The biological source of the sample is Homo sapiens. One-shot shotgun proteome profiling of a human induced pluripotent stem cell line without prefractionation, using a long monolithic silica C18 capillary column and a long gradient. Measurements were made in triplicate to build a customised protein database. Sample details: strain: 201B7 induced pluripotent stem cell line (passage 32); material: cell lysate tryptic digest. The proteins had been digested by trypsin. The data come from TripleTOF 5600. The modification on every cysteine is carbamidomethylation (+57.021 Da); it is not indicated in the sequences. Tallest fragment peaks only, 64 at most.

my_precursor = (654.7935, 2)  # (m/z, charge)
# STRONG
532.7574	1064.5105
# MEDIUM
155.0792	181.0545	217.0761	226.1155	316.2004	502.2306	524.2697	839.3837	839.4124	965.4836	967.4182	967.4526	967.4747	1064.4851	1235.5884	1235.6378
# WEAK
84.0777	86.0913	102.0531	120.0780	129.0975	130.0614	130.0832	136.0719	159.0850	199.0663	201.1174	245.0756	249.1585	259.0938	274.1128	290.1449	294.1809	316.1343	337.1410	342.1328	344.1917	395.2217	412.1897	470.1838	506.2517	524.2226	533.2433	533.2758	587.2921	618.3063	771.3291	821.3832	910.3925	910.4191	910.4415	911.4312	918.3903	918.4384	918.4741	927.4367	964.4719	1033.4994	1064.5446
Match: DEPGAWEETFK (0.99)
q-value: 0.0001
Protein match: Neutral alpha-glucosidase AB (GANAB, Q14697)
Residues: 221-231
Taxon: Homo sapiens
Peak identities: 120.0780 [Imm-F] | 245.0756 [b2] | 294.1809 [y2] | 342.1328 [b3] | 395.2217 [y3] | 470.1838 [b5] | 506.2517 [y4-H2O] | 524.2697 [y4] | 532.7574 [y9^2] | 821.3832 [y6-H2O] | 839.3837 [y6] | 910.4415 [y7] | 967.4526 [y8] | 1064.5105 [y9]